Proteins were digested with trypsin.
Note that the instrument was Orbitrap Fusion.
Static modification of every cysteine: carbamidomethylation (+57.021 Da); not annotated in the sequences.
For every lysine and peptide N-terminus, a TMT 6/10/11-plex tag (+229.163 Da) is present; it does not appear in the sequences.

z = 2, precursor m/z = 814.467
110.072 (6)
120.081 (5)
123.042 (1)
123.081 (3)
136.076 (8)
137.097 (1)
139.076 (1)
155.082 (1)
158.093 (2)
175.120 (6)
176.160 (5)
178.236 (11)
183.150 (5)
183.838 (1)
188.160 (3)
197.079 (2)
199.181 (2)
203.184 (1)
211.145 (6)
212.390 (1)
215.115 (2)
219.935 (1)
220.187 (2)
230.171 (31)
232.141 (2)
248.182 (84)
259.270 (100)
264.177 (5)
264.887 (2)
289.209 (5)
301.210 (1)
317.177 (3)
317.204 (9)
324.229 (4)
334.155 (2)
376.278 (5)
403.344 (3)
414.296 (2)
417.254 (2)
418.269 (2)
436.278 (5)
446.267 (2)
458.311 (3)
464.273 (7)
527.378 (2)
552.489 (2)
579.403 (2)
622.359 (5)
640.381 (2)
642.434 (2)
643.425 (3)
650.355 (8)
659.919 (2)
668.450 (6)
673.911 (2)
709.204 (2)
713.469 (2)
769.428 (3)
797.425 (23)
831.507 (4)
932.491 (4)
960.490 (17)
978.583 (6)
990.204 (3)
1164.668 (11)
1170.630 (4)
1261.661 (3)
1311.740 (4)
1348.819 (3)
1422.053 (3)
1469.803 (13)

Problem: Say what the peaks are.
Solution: 120.08 -> imm F, 136.08 -> imm Y, 158.09 -> y1-NH3, 175.12 -> y1, 215.12 -> y2-NH3, 230.17 -> intact tag, 232.14 -> y2, 289.21 -> a1, 317.20 -> b1, 324.23 -> int. PII, 436.28 -> a2, 446.27 -> b2-H2O, 458.31 -> y4, 464.27 -> b2, 622.36 -> a3, 650.36 -> b3, 668.45 -> y6, 769.43 -> a4, 797.43 -> b4, 831.51 -> y7, 932.49 -> a5, 960.49 -> b5, 978.58 -> y8, 1164.67 -> y9, 1170.63 -> b7, 1311.74 -> y10

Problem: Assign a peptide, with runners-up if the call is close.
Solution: SFWFYPIILGR
Confidence: very high, 99%